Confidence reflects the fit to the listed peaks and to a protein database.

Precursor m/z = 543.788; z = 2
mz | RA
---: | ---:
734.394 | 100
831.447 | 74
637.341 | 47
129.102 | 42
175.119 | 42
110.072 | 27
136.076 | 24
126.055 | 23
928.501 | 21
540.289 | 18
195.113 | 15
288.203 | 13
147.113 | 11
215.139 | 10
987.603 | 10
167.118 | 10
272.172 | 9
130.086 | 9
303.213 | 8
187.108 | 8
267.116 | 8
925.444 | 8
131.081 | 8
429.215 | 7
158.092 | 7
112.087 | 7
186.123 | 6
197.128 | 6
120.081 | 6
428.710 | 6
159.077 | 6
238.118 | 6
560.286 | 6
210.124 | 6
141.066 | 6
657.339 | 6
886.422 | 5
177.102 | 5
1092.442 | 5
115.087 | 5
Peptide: GTPPPPHLDR - 0.99
Elemental formula: C48H75N15O14
Theoretical neutral mass: 1085.5618 Da
Backbone bonds with an ion: 6 of 9
Fragment assignments: 110.072 (imm H); 112.087 (imm R-NH3); 131.081 (a2); 141.066 (b2-H2O); 158.092 (y1-NH3); 159.077 (b2); 167.118 (internal PP-CO); 175.119 (y1); 195.113 (internal PP); 238.118 (b3-H2O); 540.289 (y4); 560.286 (internal PPHLD); 637.341 (y5); 657.339 (internal PPPHLD); 734.394 (y6); 831.447 (y7); 928.501 (y8)

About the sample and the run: Species in the dataset: Spodoptera frugiperda and Trichoplusia ni. The sample: strain: Sf21; material: cells; extract: tryptic peptides, high pH reversed-phase prefractionated; method: MaxQuant Andromeda peak list, HCD FTMS. Digestion: trypsin. Fragments with a clear isotope pattern were recalculated as singly charged ions.